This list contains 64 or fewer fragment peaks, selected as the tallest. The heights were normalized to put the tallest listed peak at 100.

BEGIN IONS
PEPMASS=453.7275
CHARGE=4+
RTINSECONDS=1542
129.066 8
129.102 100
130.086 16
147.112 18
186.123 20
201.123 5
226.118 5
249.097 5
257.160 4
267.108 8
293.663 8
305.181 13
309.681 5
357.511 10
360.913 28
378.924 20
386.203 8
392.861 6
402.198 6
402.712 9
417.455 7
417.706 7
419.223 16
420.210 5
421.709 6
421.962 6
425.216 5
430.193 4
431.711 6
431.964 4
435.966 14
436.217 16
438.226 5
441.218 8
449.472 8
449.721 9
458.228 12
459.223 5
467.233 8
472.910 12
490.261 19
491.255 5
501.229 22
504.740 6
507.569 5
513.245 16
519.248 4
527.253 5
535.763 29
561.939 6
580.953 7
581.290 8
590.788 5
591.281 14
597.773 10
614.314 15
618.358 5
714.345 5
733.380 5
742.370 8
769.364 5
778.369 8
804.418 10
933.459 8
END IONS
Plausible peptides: {"AGKEDIQHEADKANGTK": "confident, 99%"}
Molecular formula: C74H122N24O29
Theoretical neutral mass: 1810.8810 Da
Mass error: -0.0 ppm
Intensity explained: 75%
Backbone bonds with an ion: 15 of 16
Measured neutral mass: 1810.881 Da
Order not fixed by the main ion series: G15-T16
Annotation: 129.102 (y1-H2O) | 535.763 (y10 2+) | 501.229 (b5) | 186.123 (internal-GK) | 490.261 (y5) | 147.112 (y1) | 436.217 (y16 4+ 13C) | 419.223 (y4) | 130.086 (y1-NH3) | 614.314 (b6) | 591.281 (y11-NH3 2+) | 435.966 (y16 4+) | 305.181 (y3) | 458.228 (y9-H2O 2+) | 804.418 (y8) | 597.773 (b11 2+) | 357.511 (y10 3+) | 449.721 (p-NH3 4+ 13C) | 402.712 (y8 2+) | 778.369 (y14 2+) | 933.459 (y9) | 449.472 (p-NH3 4+) | 581.290 (y16 3+ 13C) | 742.370 (b7) | 386.203 (b4) | 129.066 (b2) | 267.108 (internal-HE) | 467.233 (y9 2+) | 580.953 (y16 3+) | 504.740 (b9 2+) | 421.709 (y15 4+) | 402.198 (y4-NH3) | 421.962 (y15 4+ 13C) | 249.097 (internal-HE-H2O) | 590.788 (y11-H2O 2+) | 309.681 (y6 2+) | 618.358 (y6) | 769.364 (y14-H2O 2+) | 527.253 (y10-NH3 2+) | 733.380 (y7) | 257.160 (b3) | 519.248 (y14 3+) | 430.193 (internal-GKED)

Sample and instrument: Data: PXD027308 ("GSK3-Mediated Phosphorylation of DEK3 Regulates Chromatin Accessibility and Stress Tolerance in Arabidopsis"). The sample is from Arabidopsis thaliana. Sample details: material: seedling nuclei; time: 10 days old; genotype: DEK3 T313A-GFP (phospho-null); treatment: GFP immunoprecipitation; extract: anti-GFP pull-down of cross-linked nuclear extract. Enzyme: trypsin. Precursors were fragmented using HCD; instrument: Q Exactive.